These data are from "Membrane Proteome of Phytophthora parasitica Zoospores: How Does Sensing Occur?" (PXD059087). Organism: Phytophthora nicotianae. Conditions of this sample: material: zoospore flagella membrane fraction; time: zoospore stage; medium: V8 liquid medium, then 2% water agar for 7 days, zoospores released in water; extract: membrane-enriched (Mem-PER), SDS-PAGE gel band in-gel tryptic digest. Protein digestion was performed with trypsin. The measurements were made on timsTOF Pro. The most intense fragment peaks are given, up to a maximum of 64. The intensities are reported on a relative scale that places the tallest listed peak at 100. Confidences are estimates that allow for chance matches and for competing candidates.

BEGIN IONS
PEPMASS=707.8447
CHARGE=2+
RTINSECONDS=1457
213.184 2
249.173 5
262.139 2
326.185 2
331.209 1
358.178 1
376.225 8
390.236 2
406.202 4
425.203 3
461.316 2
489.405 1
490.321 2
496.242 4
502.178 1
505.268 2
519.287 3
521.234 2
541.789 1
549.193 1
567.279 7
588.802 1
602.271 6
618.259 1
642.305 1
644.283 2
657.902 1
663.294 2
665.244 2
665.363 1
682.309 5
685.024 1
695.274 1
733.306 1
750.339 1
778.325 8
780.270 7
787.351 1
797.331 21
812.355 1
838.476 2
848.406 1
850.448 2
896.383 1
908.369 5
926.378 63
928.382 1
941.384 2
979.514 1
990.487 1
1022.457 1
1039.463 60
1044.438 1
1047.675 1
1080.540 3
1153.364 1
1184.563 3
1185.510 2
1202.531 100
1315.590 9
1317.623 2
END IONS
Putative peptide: VIYLEDDAAYDK - 50% / VLYLEDDAAYDK - 50%
Measured neutral mass: 1413.675 Da
Matched peaks, assuming the first: 262.139 is y_2 | 425.203 is y_3 | 496.242 is y_4 | 567.279 is y_5 | 682.309 is y_6 | 797.331 is y_7 | 926.378 is y_8 | 1039.463 is y_9 | 1202.531 is y_10 | 1315.590 is y_11 | 376.225 is b_3 | 848.406 is b_7 | 990.487 is b_9 | 908.369 is y_8-H2O | 1185.510 is y_10-NH3 | 406.202 is int. YLE | 519.287 is int. IYLE